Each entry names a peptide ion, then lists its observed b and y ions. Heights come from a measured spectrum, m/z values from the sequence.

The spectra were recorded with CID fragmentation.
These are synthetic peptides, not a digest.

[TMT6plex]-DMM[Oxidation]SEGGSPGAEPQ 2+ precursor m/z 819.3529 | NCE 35
"244.13","26" (y2)
"373.17","4" (y3)
"598.28","97" (y6)
"623.27","2" (b3)
"685.32","4" (y7)
"710.31","2" (b4)
"742.34","2" (y8)
"799.36","7" (y9)
"839.35","10" (b5)
"896.37","2" (b6)
"928.40","1" (y10)
"953.39","6" (b7)
"1015.43","1" (y11)
"1040.42","98" (b8)
"1194.50","1" (b10)
"1265.53","16" (b11)
"1394.58","100" (b12)

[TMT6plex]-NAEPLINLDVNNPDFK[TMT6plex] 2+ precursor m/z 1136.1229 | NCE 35
"344.21","14" (b1)
"376.28","7" (y1)
"415.25","15" (b2)
"523.34","98" (y2)
"544.29","100" (b3)
"638.37","5" (y3)
"641.35","12" (b4)
"735.42","65" (y4)
"754.43","48" (b5)
"849.47","23" (y5)
"864.48","3" (y13^2)
"867.51","54" (b6)
"963.51","40" (y6)
"964.52","18" (y15^2)
"981.56","26" (b7)
"1062.58","82" (y7)
"1094.64","24" (b8)
"1177.61","35" (y8)
"1209.67","71" (b9)
"1290.69","19" (y9)
"1308.74","29" (b10)
"1404.73","66" (y10)
"1422.78","13" (b11)
"1517.82","18" (y11)
"1536.82","43" (b12)
"1630.90","2" (y12)
"1633.87","1" (b13)
"1727.95","72" (y13)
"1748.90","40" (b14)
"1857.00","6" (y14)
"1895.97","4" (b15)
"1928.03","4" (y15)

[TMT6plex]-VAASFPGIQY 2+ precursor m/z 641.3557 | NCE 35
"310.14","16" (y2)
"329.24","1" (b1)
"400.28","1" (b2)
"471.31","3" (b3)
"558.34","6" (b4)
"577.30","71" (y5)
"705.41","100" (b5)
"724.37","4" (y6)
"811.40","1" (y7)
"859.49","8" (b7)
"953.47","1" (y9)
"972.57","46" (b8)
"1100.63","1" (b9)